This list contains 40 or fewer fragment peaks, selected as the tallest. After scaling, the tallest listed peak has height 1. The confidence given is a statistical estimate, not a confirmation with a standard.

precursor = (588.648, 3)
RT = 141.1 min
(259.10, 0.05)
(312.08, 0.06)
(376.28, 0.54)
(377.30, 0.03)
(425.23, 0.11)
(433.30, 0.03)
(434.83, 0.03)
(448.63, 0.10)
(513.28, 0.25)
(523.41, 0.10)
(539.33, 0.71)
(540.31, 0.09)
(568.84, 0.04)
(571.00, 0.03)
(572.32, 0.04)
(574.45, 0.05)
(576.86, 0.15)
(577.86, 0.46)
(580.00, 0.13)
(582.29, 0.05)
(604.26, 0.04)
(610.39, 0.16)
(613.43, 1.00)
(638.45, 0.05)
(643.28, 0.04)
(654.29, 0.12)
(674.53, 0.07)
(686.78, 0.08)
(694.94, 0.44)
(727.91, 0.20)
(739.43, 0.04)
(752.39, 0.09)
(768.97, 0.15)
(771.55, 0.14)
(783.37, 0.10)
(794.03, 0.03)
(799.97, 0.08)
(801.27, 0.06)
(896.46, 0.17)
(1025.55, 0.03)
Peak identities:
376.28 → y1
377.30 → y1 isotope
434.83 → y5^2
448.63 → b6^2
513.28 → b7^2
539.33 → y2
540.31 → y2 isotope
568.84 → b8-18^2
577.86 → b8^2
604.26 → b9-18^2
610.39 → y3
613.43 → b9^2
694.94 → b10^2
739.43 → y4
783.37 → b5
896.46 → b6
1025.55 → b7
Suggested sequence: [TMT6plex]-SMSTFIEEAYK[TMT6plex] [0.99]
Modified residues: a TMT 6/10/11-plex tag on the N-terminus and a TMT 6/10/11-plex tag on K11
Calculated monoisotopic mass: 1762.9217 Da
Intensity explained: 69%
Source protein: Centromere protein Q (CENPQ, Q7L2Z9)
Position in protein: 253-263
Species: Homo sapiens
Order not shown by the fragments: S1-F5

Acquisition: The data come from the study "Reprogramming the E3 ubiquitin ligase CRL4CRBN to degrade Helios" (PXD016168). Derived from Homo sapiens. Experimental condition: run type: fraction series; strain: Jurkat; material: cells; health: T-cell acute lymphoblastic leukemia cell line; time: 4 hours; tmt channels: vehicle (DMSO) x3, ALV1 1 µM, ALV2 1 µM; fraction: 1. The protease here was trypsin. Fragmentation: CID; instrument: Orbitrap Fusion Lumos. Fragments were measured at unit resolution, so match them within 0.5 m/z.